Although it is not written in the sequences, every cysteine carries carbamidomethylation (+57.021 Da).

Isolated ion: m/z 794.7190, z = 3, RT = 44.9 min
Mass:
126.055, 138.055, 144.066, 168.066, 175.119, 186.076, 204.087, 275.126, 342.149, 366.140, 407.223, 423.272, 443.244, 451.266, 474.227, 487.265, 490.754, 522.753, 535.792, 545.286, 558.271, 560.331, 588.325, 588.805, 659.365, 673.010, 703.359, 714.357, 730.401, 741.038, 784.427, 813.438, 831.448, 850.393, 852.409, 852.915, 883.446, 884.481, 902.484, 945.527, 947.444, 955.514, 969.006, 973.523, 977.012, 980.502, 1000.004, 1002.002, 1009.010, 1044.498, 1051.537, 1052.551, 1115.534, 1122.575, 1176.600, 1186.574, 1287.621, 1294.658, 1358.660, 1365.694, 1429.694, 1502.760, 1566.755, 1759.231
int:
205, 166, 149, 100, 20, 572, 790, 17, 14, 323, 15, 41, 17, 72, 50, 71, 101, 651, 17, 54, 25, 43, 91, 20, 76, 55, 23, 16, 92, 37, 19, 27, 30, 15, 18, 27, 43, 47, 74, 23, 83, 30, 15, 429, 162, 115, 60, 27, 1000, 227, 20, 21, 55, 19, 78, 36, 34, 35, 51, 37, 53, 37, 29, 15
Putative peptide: LSLHHAATAAPPM[Oxidation]GTPLCR with O-linked sugar of composition HexNAc1Hex1 (+365.132 Da); the site is not settled 90%
Marked peaks: 138.055 [oxonium HexNAc fragment]; 144.066 [oxonium HexNAc fragment]; 168.066 [oxonium HexNAc-2H2O]; 175.119 [y1+]; 186.076 [oxonium HexNAc-H2O]; 204.087 [oxonium HexNAc]; 275.126 [internal HH]; 342.149 [internal PPM[Oxidation]]; 366.140 [oxonium HexHexNAc]; 407.223 [b8-H2O++]; 423.272 [a4+]; 451.266 [b4+]; 474.227 [y8++]; 487.265 [b10++]; 490.754 [y9-CH4SO++]; 522.753 [y9++]; 535.792 [b11++]; 545.286 [y4+]; 558.271 [y10++]; 560.331 [a5+]; 588.325 [b5+]; 659.365 [b6+]; 673.010 [Y0+++]; 703.359 [y6+]; 730.401 [b7+]; 813.438 [b8-H2O+]; 831.448 [b8+]; 850.393 [y7+]; 852.409 [y16++]; 852.915 [y16++ isotope]; 883.446 [y8-CH4SO+]; 884.481 [b9-H2O+]; 902.484 [b9+]; 945.527 [a10+]; 947.444 [y8+]; 955.514 [b10-H2O+]; 973.523 [b10+]; 980.502 [y9-CH4SO+]; 1009.010 [Y0++]; 1044.498 [y9+]; 1051.537 [y10-CH4SO+]; 1115.534 [y10+]; 1122.575 [y11-CH4SO+]; 1186.574 [y11+]; 1287.621 [y12+]; 1294.658 [y13-CH4SO+]; 1358.660 [y13+]; 1365.694 [y14-CH4SO+]; 1429.694 [y14+]; 1502.760 [y15-CH4SO+]; 1566.755 [y15+]

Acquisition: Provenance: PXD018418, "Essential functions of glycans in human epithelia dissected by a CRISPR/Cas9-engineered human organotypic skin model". Organism of origin: Homo sapiens. The sample: run type: fraction series; strain: N/TERT-1 keratinocytes; material: cells; medium: Keratinocyte Serum-free Medium; extract: Jacalin LWAC O-GalNAc glycopeptide enrichment after neuraminidase; fraction: high pH fraction 3. The protein sample was treated with trypsin for digestion. These spectra were measured on Orbitrap Fusion Lumos.